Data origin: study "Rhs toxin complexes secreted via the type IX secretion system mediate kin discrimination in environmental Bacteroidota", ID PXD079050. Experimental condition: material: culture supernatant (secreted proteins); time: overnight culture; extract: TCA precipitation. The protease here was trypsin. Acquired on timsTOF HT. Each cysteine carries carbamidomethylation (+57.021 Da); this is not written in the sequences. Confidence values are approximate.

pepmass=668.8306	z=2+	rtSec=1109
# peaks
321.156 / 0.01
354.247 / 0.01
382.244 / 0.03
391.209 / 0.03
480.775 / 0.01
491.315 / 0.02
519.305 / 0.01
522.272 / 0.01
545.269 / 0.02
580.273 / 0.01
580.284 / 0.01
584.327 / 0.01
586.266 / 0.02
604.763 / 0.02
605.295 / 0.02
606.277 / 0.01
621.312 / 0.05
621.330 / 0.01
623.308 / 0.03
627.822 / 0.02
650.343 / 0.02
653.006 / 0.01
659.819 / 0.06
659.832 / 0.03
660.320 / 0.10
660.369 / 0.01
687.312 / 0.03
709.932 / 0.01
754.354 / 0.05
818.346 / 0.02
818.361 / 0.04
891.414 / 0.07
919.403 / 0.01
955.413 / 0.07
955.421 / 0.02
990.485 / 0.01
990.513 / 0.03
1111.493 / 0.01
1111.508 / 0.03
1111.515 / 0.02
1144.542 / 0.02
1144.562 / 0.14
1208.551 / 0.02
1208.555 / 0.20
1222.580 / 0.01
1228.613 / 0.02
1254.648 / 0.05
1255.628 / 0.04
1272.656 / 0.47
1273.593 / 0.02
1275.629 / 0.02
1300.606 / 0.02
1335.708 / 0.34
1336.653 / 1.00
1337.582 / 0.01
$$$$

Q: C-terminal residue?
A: R, that is, arginine.

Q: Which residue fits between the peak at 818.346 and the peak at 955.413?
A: Gap 137.067: histidine (H), residue mass 137.059.

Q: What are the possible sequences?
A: KPGVHMTM(+15.99)TYR
How sure: almost certain
Also possible: -

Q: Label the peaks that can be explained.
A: y2-NH3 (321.156), a4 (354.247), b4 (382.244), b5 (519.305), y4 (586.266), b6 (650.343), p-H2O 2+ (659.819), p-NH3 2+ (660.320), y5 (687.312), y6-CH4SO (754.354), y6 (818.346), y7-CH4SO (891.414), y7 (955.413), y8-CH4SO (990.485), y9 (1111.508), y10-CH4SO (1144.562), y10 (1208.555), p (1336.653)

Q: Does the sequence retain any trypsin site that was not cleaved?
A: There are none.